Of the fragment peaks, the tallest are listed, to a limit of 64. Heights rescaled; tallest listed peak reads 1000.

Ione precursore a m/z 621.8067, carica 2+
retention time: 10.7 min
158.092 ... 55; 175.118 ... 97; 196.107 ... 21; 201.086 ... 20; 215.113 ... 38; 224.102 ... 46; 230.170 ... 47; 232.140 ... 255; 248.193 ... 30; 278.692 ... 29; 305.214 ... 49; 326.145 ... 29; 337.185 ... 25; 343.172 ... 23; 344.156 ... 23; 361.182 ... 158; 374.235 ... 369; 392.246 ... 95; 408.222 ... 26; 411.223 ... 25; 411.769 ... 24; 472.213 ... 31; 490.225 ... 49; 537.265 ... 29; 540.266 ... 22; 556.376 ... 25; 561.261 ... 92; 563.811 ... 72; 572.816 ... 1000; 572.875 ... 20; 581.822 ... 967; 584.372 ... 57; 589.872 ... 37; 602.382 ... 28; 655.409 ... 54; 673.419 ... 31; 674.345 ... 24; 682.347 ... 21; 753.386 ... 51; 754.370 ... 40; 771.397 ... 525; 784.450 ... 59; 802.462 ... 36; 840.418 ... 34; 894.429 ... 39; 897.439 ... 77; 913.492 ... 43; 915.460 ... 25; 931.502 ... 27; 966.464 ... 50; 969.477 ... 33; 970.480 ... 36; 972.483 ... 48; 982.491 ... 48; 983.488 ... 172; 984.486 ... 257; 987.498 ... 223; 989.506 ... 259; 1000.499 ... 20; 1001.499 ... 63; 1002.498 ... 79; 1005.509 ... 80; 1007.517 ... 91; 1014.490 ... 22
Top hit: (tmtpro)-S(ph)PLAEEGR (prob. 0.99)
Chemical formula: C43[13C]7H85N12[15N]2O20P
Precursor mass error: +0.9 ppm
Matched intensity: 43%
Backbone bonds with an ion: 7 of 7
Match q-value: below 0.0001
From protein: La-related protein 6 (LARP6, Q9BRS8)
Taxon: Homo sapiens
Neutral mass: 1241.599 Da
Explained peaks: {"prec-H3PO4^2": 572.816, "y7": 771.397, "y2": 232.140, "y3": 361.182, "y1": 175.118, "y5": 561.261, "b5-H3PO4": 784.450, "b3-H3PO4": 584.372, "y1-NH3": 158.092, "b4-H3PO4": 655.409, "b4": 753.386, "y4": 490.225, "tag ion": 305.214, "b6-H3PO4": 913.492, "y7-NH3": 754.370, "y2-NH3": 215.113, "b1": 472.213, "internal PLAE": 411.223, "y6": 674.345, "y3-H2O": 343.172, "y3-NH3": 344.156, "internal PLAEE": 540.266, "b3": 682.347, "internal AE": 201.086}

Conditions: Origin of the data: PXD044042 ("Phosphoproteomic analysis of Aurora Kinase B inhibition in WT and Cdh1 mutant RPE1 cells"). The analysed material came from Homo sapiens. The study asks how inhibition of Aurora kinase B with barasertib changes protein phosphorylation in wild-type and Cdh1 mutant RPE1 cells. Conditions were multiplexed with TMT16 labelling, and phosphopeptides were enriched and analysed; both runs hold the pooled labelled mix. Sample conditions: strain: RPE1; material: cells; tmt mix: wild type and Cdh1 mutant, barasertib and untreated. Protease: trypsin. Recorded with HCD fragmentation (instrument: Orbitrap Eclipse).